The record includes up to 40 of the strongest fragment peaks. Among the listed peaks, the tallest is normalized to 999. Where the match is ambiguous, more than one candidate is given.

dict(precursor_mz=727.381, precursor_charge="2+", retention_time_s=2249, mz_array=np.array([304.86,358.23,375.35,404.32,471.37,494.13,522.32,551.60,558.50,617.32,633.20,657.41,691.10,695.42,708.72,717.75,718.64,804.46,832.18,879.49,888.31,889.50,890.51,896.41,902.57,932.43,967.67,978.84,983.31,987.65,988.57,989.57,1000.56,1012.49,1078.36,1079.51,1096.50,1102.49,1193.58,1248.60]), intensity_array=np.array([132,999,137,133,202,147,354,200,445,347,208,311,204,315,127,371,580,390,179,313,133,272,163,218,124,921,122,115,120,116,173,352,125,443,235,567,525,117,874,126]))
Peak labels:
358.23: y4
471.37: y5 +L
558.50: y6 +S
657.41: y7 +V
804.46: y8 +F
932.43: y10 +GA
1079.51: y11 +F
1193.58: y12 +N
375.35: b3 +IM(+15.99)N
522.32: b4 +F
896.41: b8
983.31: b9 +S
1096.50: b10 +L
633.20: b6-NH3
718.64: prec-H2O 2+
Top candidate: IM(+15.99)NFGAFVSLPGGK
Probability: 99%
Explained intensity: 57%; Backbone bonds with an ion: 8 of 13; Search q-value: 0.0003; Protein match: Polyribonucleotide nucleotidyltransferase (pnp, A0A1F2PEK1); Residues: 628-641; Precursor neutral mass: 1452.747 Da

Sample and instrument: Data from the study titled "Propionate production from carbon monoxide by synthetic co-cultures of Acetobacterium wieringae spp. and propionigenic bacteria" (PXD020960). Organisms in this study: Acetobacterium wieringae and Anaerotignum neopropionicum DSM 3847. The peptides result from digestion with trypsin. Run on LTQ Orbitrap, fragmented with CID. Low-resolution MS/MS; allow 0.5 m/z on fragment masses.